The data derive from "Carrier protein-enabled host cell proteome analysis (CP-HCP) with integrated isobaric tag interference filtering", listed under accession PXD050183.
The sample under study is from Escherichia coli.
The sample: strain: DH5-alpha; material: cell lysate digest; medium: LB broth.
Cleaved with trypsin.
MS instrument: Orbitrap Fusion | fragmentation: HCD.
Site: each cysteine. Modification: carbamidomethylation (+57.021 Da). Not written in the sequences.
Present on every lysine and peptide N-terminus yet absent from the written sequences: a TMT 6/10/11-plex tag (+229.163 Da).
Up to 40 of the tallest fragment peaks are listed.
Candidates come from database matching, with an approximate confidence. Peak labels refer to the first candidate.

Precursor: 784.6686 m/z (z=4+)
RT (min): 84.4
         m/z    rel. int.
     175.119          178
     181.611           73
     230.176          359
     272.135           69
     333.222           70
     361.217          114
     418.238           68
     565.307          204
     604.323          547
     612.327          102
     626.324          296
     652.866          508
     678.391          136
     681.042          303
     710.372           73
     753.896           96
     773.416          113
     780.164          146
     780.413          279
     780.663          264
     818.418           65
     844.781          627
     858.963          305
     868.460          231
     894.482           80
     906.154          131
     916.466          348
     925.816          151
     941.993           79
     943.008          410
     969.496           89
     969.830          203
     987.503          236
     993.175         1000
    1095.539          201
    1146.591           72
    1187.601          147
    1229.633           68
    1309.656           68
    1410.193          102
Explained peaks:
y1	175.119
y5	604.323
y7	818.418
y9(2+)	652.866
y11(2+)	753.896
y14(2+)	894.482
y15(2+)	943.008
y16(3+)	681.042
y21(2+)	1229.633
y24(3+)	925.816
b1	361.217
b2	418.238
b3	565.307
b4	678.391
b9	1095.539
b10(2+)	626.324
b12(2+)	710.372
b15(2+)	858.963
b16(2+)	916.466
b18(3+)	773.416
b20(3+)	844.781
b21(3+)	868.460
b22(3+)	906.154
y2-17	272.135
a1	333.222
precursor-18(4+)	780.164
precursor-17(4+)	780.413
precursor-17(4+) isotope	780.663
Best candidate: MGFIGGTSDRPAPISDKEVDAIMNR
Reliability: secure, 99%
Mods: only the fixed ones | Elemental formula: C129[13C]8H225N35[15N]2O42S2 | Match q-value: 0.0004 | Protein match: Transcription termination/antitermination protein NusG (nusG, P0AFG1) | Protein's organism: Escherichia coli | Neutral mass: 3134.645 Da | Specificity: one end was not made by the enzyme | Stretches of unproven order: G5-D9, P13-I14, K17-E18, V19-D20, M23-N24